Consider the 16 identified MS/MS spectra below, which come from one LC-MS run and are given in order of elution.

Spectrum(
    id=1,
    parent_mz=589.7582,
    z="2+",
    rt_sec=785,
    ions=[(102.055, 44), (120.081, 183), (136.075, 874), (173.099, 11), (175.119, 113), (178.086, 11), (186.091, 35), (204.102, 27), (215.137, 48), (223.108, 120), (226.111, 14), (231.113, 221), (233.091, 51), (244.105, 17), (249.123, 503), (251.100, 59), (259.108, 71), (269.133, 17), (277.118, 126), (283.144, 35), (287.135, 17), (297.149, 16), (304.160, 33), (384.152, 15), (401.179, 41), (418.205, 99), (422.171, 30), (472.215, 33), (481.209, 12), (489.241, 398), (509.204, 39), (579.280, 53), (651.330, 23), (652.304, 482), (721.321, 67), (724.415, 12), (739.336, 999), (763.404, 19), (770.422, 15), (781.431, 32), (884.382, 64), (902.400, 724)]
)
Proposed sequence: EFYSYANER, 99%
Calculated monoisotopic mass: 1177.5040 Da | Share of listed intensity explained: 89% | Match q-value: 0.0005 | Order not shown by the fragments: E1-F2
Fragment assignments:
102.055 → a1+
120.081 → imm. F
136.075 → imm. Y
175.119 → y1+
223.108 → internal-YS-CO
233.091 → internal-YS-H2O
249.123 → a2+
251.100 → internal-YS
259.108 → b2-H2O+
277.118 → b2+
287.135 → y2-NH3+
304.160 → y2+
401.179 → y3-NH3+
418.205 → y3+
422.171 → b3-H2O+
472.215 → y4-NH3+
489.241 → y4+
509.204 → b4-H2O+
652.304 → y5+
721.321 → y6-H2O+
739.336 → y6+
884.382 → y7-H2O+
902.400 → y7+

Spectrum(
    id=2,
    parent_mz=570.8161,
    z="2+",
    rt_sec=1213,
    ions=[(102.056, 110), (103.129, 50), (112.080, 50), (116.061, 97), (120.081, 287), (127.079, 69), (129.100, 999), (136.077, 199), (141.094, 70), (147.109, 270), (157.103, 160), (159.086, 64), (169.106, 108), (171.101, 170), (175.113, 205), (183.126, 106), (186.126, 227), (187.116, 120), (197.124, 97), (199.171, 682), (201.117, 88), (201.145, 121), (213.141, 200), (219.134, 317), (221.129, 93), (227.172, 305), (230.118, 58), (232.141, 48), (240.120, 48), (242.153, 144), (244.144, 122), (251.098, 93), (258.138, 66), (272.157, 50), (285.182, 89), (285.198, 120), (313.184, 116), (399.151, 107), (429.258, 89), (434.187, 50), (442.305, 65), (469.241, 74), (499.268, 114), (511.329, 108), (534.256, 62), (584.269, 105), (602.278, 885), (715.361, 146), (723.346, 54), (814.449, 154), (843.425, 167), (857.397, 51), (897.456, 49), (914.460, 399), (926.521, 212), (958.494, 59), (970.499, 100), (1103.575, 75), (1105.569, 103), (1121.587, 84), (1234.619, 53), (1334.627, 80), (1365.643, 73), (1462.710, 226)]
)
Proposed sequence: LLAGAIPADDGK, 90%
Calculated monoisotopic mass: 1139.6186 Da | Share of listed intensity explained: 33% | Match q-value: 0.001 | Order not shown by the fragments: G4-A5, P7-A8, D9-K12
Fragment assignments:
129.100 → y1-H2O+
227.172 → b2+
313.184 → internal-LAGA
399.151 → internal-PADD
434.187 → y4+
584.269 → y6-H2O+
602.278 → y6+
715.361 → y7+
843.425 → y9+
914.460 → y10+

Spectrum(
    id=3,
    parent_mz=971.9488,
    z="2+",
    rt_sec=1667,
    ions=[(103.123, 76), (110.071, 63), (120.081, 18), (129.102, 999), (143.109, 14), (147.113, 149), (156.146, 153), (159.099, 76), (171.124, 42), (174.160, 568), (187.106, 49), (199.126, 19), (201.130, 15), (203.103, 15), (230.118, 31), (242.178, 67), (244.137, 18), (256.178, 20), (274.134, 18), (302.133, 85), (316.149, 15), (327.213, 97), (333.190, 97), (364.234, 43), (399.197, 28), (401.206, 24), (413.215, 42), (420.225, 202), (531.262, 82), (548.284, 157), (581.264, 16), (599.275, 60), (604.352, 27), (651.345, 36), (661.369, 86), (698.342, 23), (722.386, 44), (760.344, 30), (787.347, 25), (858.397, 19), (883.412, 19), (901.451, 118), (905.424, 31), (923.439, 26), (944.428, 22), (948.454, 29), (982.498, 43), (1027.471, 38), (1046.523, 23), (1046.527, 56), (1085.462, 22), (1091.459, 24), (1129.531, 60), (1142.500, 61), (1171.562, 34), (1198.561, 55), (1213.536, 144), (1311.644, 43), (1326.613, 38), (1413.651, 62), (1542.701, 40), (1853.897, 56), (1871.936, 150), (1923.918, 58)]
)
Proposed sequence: SVDVESIADEEAVAEHDK, 99%
Calculated monoisotopic mass: 1941.8803 Da | Share of listed intensity explained: 39% | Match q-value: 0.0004 | Order not shown by the fragments: S1-V2, E10-A12, A14-E15, H16-D17
Fragment assignments:
110.071 → imm. H
129.102 → y1-H2O+
147.113 → y1+
187.106 → b2+
274.134 → a3+
302.133 → b3+
399.197 → y3+
401.206 → b4+
581.264 → y5-H2O+
599.275 → y5+
698.342 → y6+
1027.471 → y9+
1142.500 → y10+
1213.536 → y11+
1326.613 → y12+
1413.651 → y13+
1542.701 → y14+

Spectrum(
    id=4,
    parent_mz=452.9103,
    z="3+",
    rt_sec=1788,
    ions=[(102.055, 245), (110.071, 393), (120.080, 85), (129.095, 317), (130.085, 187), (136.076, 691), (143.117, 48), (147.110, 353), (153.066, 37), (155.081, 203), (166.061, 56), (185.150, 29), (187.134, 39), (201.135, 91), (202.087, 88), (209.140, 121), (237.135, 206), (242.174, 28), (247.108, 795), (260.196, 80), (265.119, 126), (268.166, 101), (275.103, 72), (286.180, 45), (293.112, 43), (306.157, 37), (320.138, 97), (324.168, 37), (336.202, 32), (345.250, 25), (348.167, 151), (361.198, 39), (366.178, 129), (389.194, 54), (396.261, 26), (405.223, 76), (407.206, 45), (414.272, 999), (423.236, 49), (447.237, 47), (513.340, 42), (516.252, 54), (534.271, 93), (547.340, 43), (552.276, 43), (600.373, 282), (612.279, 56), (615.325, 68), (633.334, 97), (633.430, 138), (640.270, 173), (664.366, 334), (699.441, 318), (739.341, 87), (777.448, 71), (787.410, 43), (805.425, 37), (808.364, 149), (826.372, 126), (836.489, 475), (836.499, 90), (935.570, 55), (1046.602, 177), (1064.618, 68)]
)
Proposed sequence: EYEVHVSVPGIK, 99%
Calculated monoisotopic mass: 1355.7085 Da | Share of listed intensity explained: 61% | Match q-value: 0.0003 | Order not shown by the fragments: E1-Y2, P9-G10
Fragment assignments:
102.055 → a1+
110.071 → imm. H
130.085 → y1-NH3+
136.076 → imm. Y
147.110 → y1+
155.081 → internal-PG
209.140 → internal-VH-CO
237.135 → internal-VH
260.196 → y2+
265.119 → a2+
268.166 → internal-PGI
275.103 → b2-H2O+
293.112 → b2+
306.157 → internal-HVS-H2O
324.168 → internal-HVS
336.202 → internal-VHV
348.167 → internal-EVH-H2O
366.178 → internal-EVH
396.261 → y4-H2O+
414.272 → y4+
423.236 → internal-VHVS
447.237 → precursor-NH3+++
513.340 → y5+
600.373 → y6+
640.270 → b5-H2O+
699.441 → y7+
739.341 → b6-H2O+
826.372 → b7-H2O+
836.499 → y8+
935.570 → y9+
1046.602 → y10-H2O+
1064.618 → y10+

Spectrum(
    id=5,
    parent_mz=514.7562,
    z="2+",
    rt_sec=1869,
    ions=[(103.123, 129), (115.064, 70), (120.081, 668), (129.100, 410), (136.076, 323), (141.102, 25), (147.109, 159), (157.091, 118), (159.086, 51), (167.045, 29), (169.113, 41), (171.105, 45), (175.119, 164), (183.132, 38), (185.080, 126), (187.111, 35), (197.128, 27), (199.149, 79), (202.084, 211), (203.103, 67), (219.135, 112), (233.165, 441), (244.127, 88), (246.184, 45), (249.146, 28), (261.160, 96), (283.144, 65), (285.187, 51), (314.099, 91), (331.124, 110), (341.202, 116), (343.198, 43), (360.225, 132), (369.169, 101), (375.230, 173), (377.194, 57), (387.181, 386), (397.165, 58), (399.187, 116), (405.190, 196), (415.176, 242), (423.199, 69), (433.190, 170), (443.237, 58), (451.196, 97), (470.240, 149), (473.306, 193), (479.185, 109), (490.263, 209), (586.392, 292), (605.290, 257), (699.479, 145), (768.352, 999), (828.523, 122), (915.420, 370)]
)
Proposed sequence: LFYDDSLR, 99%
Calculated monoisotopic mass: 1027.4975 Da | Share of listed intensity explained: 40% | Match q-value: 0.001 | Order not shown by the fragments: D5-L7
Fragment assignments:
120.081 → imm. F
136.076 → imm. Y
175.119 → y1+
233.165 → a2+
261.160 → b2+
490.263 → y4+
605.290 → y5+
768.352 → y6+
915.420 → y7+

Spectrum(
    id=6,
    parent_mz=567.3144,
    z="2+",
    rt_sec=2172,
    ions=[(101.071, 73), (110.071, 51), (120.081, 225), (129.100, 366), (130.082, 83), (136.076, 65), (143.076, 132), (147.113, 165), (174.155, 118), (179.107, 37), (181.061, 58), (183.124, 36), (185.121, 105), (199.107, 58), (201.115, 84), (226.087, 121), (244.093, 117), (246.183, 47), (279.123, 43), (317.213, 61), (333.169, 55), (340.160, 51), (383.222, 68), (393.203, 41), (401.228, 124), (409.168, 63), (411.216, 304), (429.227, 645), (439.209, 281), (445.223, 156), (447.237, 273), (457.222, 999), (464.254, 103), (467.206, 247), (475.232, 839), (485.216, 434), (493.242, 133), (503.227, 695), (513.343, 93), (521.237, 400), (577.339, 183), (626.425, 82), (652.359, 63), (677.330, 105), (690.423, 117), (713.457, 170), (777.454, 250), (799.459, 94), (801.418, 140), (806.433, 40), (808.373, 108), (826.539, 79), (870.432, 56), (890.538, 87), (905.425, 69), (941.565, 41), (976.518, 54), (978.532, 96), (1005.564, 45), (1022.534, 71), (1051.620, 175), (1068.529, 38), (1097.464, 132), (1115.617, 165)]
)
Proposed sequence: QDLSLIM(ox)AVK, 90%
Calculated monoisotopic mass: 1132.6162 Da | Share of listed intensity explained: 16% | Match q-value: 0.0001 | Order not shown by the fragments: M7-A8
Fragment assignments:
101.071 → a1+
147.113 → y1+
244.093 → b2+
246.183 → y2+
464.254 → y4+
513.343 → y5-CH4SO+
577.339 → y5+
626.425 → y6-CH4SO+
690.423 → y6+
713.457 → y7-CH4SO+
777.454 → y7+
826.539 → y8-CH4SO+
870.432 → b8-H2O+
890.538 → y8+
941.565 → y9-CH4SO+
1005.564 → y9+

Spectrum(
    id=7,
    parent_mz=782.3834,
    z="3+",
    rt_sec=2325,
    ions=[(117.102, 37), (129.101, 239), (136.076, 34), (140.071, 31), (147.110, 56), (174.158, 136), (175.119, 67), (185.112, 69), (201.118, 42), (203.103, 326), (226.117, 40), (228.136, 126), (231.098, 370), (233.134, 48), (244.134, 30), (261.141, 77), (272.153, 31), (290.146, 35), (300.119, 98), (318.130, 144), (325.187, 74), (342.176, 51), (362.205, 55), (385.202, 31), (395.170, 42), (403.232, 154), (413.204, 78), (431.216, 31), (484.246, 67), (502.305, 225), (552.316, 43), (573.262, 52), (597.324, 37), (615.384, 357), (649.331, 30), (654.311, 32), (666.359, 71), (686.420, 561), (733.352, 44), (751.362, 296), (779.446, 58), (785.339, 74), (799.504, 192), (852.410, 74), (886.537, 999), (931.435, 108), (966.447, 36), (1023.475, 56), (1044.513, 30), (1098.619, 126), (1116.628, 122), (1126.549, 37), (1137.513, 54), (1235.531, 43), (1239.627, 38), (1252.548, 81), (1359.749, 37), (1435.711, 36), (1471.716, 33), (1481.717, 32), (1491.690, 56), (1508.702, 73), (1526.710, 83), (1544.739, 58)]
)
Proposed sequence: VQNPLNLASGVDNGNTPYETNK, 99%
Calculated monoisotopic mass: 2344.1295 Da | Share of listed intensity explained: 22% | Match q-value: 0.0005 | Order not shown by the fragments: V1-Q2, P4-L5, A8-V11, Y18-E19, T20-N21
Fragment assignments:
129.101 → y1-H2O+
136.076 → imm. Y
147.110 → y1+
228.136 → b2+
244.134 → y2-NH3+
342.176 → b3+
362.205 → y3+
552.316 → b5+
649.331 → b6-NH3+
654.311 → y5+
666.359 → b6+
733.352 → y6-H2O+
751.362 → y6+
779.446 → b7+
852.410 → y7+
966.447 → y8+
1023.475 → y9+
1137.513 → y10+
1235.531 → y11-NH3+
1252.548 → y11+

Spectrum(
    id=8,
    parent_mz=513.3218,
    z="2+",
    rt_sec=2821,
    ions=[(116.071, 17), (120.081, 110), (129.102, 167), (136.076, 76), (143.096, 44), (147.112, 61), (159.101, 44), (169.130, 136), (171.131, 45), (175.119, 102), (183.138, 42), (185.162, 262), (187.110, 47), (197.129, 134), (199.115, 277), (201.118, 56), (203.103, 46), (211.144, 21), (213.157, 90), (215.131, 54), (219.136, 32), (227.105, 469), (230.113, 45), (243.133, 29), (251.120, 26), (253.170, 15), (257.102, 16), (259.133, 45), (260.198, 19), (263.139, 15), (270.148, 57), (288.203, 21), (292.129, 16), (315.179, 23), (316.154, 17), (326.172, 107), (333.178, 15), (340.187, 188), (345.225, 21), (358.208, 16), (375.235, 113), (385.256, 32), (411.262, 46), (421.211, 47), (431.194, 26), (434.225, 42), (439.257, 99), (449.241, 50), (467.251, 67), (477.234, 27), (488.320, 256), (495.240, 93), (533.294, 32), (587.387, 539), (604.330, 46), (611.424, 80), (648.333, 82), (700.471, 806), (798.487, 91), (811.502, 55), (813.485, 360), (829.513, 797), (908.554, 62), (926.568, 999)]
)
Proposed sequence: VPEIVLSLR, 99%
Calculated monoisotopic mass: 1024.6281 Da | Share of listed intensity explained: 61% | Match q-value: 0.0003 | Order not shown by the fragments: none
Fragment assignments:
175.119 → y1+
197.129 → b2+
227.105 → internal-PE
243.133 → internal-EI
288.203 → y2+
326.172 → b3+
340.187 → internal-PEI
358.208 → y3-NH3+
375.235 → y3+
411.262 → a4+
439.257 → b4+
488.320 → y4+
587.387 → y5+
700.471 → y6+
811.502 → y7-H2O+
829.513 → y7+
908.554 → y8-H2O+
926.568 → y8+

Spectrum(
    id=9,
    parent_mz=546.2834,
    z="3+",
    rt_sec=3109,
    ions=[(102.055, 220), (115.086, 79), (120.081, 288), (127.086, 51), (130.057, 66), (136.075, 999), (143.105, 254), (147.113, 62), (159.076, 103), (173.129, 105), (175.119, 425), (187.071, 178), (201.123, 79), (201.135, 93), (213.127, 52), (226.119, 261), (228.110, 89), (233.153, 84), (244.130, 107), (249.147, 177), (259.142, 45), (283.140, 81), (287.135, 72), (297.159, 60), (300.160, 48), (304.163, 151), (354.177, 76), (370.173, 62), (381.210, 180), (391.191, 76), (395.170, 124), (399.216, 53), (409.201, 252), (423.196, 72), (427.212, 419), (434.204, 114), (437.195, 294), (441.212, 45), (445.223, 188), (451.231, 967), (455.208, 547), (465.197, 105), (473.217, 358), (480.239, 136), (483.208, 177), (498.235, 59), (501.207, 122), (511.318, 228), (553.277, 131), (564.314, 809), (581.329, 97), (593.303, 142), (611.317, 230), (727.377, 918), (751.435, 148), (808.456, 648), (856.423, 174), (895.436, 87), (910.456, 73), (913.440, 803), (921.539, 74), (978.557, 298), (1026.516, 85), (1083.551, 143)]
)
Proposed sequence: LSGPQAGLGEYLFER, 99%
Calculated monoisotopic mass: 1635.8257 Da | Share of listed intensity explained: 56% | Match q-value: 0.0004 | Order not shown by the fragments: L1-S2, G3-A6
Fragment assignments:
102.055 → imm. E
120.081 → imm. F
136.075 → imm. Y
159.076 → internal-GE-CO
173.129 → a2+
175.119 → y1+
187.071 → internal-GE
201.123 → b2+
226.119 → y3++
283.140 → internal-GPQ
287.135 → y2-NH3+
304.163 → y2+
354.177 → internal-GPQA
370.173 → internal-SGPQ
434.204 → y3-NH3+
451.231 → y3+
564.314 → y4+
593.303 → b7-H2O+
611.317 → b7+
727.377 → y5+
856.423 → y6+
895.436 → y7-H2O+
910.456 → b10+
913.440 → y7+
1026.516 → y8+
1083.551 → y9+

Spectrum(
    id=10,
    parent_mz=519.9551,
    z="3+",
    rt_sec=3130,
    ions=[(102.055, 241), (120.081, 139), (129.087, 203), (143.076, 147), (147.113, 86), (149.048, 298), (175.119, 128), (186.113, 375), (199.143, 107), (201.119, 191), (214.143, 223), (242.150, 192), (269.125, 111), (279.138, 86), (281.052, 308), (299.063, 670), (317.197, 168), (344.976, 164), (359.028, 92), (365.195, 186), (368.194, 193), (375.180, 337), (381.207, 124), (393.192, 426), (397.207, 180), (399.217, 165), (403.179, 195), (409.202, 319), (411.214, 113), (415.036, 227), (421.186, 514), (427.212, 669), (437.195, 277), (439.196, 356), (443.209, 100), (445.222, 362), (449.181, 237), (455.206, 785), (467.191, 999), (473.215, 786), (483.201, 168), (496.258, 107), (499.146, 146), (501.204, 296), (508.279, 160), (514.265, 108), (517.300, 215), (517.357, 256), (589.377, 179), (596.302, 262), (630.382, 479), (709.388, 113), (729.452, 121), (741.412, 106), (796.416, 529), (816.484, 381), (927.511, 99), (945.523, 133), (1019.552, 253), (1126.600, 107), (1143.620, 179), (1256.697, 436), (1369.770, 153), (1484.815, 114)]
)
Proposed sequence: NATVQVESVIEQLK, 90%
Calculated monoisotopic mass: 1556.8410 Da | Share of listed intensity explained: 15% | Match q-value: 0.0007 | Order not shown by the fragments: N1-Q5, E11-L13
Fragment assignments:
102.055 → imm. E
147.113 → y1+
269.125 → b3-H2O+
368.194 → b4-H2O+
496.258 → b5-H2O+
514.265 → b5+
517.300 → y4+
596.302 → b6-NH3+
630.382 → y5+
729.452 → y6+
816.484 → y7+
927.511 → y8-H2O+
945.523 → y8+

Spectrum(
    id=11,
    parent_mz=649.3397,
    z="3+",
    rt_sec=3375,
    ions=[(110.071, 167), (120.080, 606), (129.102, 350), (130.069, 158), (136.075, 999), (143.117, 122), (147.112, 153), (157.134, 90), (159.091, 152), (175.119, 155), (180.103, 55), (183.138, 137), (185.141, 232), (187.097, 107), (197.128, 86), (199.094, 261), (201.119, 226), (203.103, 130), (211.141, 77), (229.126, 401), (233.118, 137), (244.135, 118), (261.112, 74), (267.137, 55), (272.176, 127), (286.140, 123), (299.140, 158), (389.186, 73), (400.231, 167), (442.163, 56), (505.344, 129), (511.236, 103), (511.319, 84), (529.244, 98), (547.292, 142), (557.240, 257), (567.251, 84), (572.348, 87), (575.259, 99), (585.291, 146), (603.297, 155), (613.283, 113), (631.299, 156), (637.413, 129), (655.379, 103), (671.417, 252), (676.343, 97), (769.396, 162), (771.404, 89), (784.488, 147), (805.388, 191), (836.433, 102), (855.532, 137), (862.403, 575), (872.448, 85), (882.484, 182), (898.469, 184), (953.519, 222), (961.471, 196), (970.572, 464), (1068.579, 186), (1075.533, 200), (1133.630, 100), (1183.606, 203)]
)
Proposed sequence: M(ox)LQPALTTIVGEEFPAGR, 99%
Calculated monoisotopic mass: 1944.9979 Da | Share of listed intensity explained: 23% | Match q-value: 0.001 | Order not shown by the fragments: M1-Q3, P4-T7, P15-G17
Fragment assignments:
120.080 → imm. F
175.119 → y1+
197.128 → b2-CH4SO+
286.140 → internal-VGE
389.186 → b3+
400.231 → y4+
547.292 → y5+
676.343 → y6+
771.404 → b7+
805.388 → y7+
862.403 → y8+
872.448 → b8+
961.471 → y9+

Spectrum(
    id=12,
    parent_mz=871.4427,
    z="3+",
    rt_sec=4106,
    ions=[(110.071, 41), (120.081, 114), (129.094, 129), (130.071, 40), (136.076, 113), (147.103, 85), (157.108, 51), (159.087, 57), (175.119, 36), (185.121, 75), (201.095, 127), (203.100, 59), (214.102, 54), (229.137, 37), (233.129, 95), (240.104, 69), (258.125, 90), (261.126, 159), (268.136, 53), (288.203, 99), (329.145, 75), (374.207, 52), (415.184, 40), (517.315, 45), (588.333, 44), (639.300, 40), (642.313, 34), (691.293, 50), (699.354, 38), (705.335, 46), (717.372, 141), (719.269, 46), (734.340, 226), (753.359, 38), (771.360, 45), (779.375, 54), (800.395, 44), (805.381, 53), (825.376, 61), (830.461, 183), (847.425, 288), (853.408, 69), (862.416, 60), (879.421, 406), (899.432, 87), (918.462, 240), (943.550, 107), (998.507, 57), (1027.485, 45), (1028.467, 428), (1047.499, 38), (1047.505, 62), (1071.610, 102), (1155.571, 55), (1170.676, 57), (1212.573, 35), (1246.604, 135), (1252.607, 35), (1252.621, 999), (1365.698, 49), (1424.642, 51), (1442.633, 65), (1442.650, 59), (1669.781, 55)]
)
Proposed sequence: VGVHLDDYEPSTEVQLLEEALQK, 90%
Calculated monoisotopic mass: 2611.3017 Da | Share of listed intensity explained: 25% | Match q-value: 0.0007 | Order not shown by the fragments: V1-Y8, P10-S11, T12-E13, E19-K23
Fragment assignments:
110.071 → imm. H
136.076 → imm. Y
415.184 → internal-EPST
588.333 → y5+
642.313 → internal-PSTEVQ
699.354 → y6-H2O+
717.372 → y6+
771.360 → b14++
830.461 → y7+
899.432 → b8+
943.550 → y8+
1028.467 → b9+
1071.610 → y9+
1170.676 → y10+
1212.573 → b11+
1424.642 → b13-H2O+
1442.650 → b13+
1669.781 → b15+
Likely interfering peptide: TM(ox)AETALIAEQAIPYIPTYDDLR/3 at m/z 871.11, with y1+ 175.119, y2+ 288.203, b7+ 734.340, b8+ 847.425, y7+ 879.421, b9+ 918.462, b10+ 1047.505, y9+ 1155.571, b12+ 1246.604, y10+ 1252.621

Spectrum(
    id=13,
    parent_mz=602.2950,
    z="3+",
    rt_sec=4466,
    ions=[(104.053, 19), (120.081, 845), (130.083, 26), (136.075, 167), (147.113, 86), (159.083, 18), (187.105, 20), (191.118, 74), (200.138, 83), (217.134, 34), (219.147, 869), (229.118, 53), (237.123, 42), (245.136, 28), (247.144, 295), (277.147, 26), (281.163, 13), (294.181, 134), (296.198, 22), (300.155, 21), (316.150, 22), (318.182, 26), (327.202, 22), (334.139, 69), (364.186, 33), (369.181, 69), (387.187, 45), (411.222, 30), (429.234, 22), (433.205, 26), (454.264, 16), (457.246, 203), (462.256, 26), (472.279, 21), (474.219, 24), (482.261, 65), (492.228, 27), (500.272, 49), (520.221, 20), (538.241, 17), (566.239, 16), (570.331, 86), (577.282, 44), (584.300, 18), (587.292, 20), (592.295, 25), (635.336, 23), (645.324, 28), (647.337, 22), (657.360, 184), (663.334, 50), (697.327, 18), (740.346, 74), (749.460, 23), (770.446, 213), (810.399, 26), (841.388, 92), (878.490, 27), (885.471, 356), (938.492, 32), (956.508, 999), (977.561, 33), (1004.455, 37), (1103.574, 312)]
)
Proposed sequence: NLVEMLTYTYDSVEK, 90%
Calculated monoisotopic mass: 1803.8601 Da | Share of listed intensity explained: 10% | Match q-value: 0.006 | Order not shown by the fragments: N1-V3, E4-T7, S12-E14
Fragment assignments:
104.053 → imm. M
136.075 → imm. Y
147.113 → y1+
200.138 → a2+
327.202 → b3+
462.256 → y4+
577.282 → y5+
740.346 → y6+
841.388 → y7+
1004.455 → y8+

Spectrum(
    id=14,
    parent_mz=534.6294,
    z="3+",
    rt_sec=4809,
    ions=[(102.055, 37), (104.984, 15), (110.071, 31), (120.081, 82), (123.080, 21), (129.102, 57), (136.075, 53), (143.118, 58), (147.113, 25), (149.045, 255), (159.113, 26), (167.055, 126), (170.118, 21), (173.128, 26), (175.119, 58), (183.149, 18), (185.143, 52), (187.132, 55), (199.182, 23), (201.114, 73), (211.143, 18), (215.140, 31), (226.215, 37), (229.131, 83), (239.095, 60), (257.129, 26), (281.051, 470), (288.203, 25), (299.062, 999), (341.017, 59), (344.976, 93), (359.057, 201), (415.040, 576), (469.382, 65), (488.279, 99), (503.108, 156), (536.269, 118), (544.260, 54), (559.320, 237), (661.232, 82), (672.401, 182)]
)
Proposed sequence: LDSIDISSVLAEAIR, 90%
Calculated monoisotopic mass: 1600.8672 Da | Share of listed intensity explained: 14% | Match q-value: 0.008 | Order not shown by the fragments: L1-D5, I6-V9, E12-A13
Fragment assignments:
102.055 → imm. E
175.119 → y1+
288.203 → y2+
488.279 → y4+
544.260 → b5+
559.320 → y5+
672.401 → y6+

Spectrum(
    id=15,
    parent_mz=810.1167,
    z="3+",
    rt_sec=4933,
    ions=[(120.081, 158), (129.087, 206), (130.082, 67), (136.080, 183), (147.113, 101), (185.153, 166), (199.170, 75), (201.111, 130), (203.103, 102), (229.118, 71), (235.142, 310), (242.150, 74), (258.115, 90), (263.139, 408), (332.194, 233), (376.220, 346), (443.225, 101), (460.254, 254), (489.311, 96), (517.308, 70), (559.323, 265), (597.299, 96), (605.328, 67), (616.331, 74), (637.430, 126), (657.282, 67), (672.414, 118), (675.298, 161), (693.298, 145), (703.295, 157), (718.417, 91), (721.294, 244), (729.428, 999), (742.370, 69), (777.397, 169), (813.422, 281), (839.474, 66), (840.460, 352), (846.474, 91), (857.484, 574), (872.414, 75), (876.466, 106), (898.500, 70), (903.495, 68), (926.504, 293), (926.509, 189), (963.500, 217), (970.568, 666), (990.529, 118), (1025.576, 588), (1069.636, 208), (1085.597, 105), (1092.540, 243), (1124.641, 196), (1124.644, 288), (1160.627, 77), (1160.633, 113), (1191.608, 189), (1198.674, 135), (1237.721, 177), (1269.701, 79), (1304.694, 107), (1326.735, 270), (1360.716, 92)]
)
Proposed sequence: ALTRGEGQLVVLVESVTEEAISK, 90%
Calculated monoisotopic mass: 2427.3221 Da | Share of listed intensity explained: 22% | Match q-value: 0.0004 | Order not shown by the fragments: A1-Q8, T17-S22
Fragment assignments:
147.113 → y1+
777.397 → y7+
813.422 → b8+
876.466 → y8+
926.504 → b9+
963.500 → y9+
1025.576 → b10+
1092.540 → y10+
1124.641 → b11+
1191.608 → y11+
1237.721 → b12+
1304.694 → y12+
Likely interfering peptide: YVLITGAGAGSIGAEVLQGLVQGGAK/3 at m/z 810.45, with b2+ 263.139, y4+ 332.194, b3+ 376.220, y5+ 460.254, y6+ 559.323, b7+ 718.417, y8+ 729.428, b9+ 846.474, y9+ 857.484, b10+ 903.495, y10+ 970.568, b11+ 990.529, y11+ 1069.636, b13+ 1160.627, y12+ 1198.674, y14+ 1326.735, b15+ 1360.716

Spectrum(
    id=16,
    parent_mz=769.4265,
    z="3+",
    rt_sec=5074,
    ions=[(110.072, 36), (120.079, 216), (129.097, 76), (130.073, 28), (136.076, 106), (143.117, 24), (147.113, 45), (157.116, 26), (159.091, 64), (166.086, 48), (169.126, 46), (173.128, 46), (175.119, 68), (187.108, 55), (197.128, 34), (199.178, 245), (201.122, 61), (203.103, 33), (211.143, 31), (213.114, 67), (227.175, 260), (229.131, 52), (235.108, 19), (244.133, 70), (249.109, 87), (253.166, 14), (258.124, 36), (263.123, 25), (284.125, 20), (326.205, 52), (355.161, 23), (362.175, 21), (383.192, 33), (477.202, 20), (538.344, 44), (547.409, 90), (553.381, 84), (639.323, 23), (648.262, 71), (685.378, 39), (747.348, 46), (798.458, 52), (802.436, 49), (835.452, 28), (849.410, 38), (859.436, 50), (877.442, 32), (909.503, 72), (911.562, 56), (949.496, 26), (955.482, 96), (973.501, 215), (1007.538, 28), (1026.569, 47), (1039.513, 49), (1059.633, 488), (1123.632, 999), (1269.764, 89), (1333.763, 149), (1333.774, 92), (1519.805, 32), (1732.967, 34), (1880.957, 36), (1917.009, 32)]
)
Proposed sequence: ILVTM(ox)LDGNPLPDLLM(ox)HIIR, 99%
Calculated monoisotopic mass: 2305.2538 Da | Share of listed intensity explained: 59% | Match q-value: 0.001 | Order not shown by the fragments: V3-D7, G8-N9, P10-L11, D13-L14, H17-I19
Fragment assignments:
110.072 → imm. H
173.128 → internal-VT-CO
175.119 → y1+
199.178 → a2+
201.122 → internal-VT
211.143 → internal-PL
227.175 → b2+
362.175 → internal-TM(ox)L
477.202 → internal-TM(ox)LD
538.344 → y4+
685.378 → y5+
798.458 → y6+
802.436 → b7+
909.503 → b9-CH4SO+
955.482 → b9-H2O+
973.501 → b9+
1026.569 → y8+
1059.633 → y9-CH4SO+
1123.632 → y9+
1269.764 → y11-CH4SO+
1333.763 → y11+

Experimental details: Protease for the digest: trypsin.